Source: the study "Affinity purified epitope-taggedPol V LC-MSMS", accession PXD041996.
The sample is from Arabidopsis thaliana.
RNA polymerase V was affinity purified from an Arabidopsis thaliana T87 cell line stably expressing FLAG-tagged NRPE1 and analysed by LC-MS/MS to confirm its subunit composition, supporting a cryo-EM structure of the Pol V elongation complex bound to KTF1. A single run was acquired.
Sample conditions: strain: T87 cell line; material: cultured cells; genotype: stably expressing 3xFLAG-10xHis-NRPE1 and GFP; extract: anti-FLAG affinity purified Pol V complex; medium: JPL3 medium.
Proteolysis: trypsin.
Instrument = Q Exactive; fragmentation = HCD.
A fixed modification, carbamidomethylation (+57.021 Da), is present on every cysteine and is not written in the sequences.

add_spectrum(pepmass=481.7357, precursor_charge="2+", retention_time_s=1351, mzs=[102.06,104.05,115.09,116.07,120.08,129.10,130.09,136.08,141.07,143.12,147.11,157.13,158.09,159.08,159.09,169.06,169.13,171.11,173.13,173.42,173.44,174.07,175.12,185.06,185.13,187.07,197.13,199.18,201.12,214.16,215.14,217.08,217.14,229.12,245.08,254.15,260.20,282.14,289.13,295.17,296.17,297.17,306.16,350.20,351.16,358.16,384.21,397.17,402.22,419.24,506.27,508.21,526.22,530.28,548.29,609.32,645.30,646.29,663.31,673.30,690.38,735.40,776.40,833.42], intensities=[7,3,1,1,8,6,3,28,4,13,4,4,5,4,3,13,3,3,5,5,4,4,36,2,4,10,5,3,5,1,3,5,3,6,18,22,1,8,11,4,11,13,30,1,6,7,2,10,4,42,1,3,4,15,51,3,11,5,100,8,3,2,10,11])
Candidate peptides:
1. EGIDELMR (very high, 99%)
Modifications: none; Calculated monoisotopic mass: 961.4539 Da; Mass error: +3.1 ppm; Explained intensity: 71%; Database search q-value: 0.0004; Residues whose order the peaks leave open: none
Annotated peaks: y(1) (175.12), y(2) (306.16), y(3) (419.24), y(4) (548.29), y(5) (663.31), y(6) (776.40), y(7) (833.42), b(2) (187.07), y(1)-NH3 (158.09), y(2)-NH3 (289.13), y(3)-NH3 (402.22), y(4)-H2O (530.28), y(5)-H2O (645.30), y(5)-NH3 (646.29), b(2)-H2O (169.06), b(3)-H2O (282.14), b(4)-H2O (397.17), b(5)-H2O (526.22), a(1) (102.06), a(2) (159.08), int GI-CO (143.12), int GI (171.11), int ID-CO (201.12), int DE-CO (217.08), int ID (229.12), int DE (245.08), int IDE (358.16), imm M (104.05)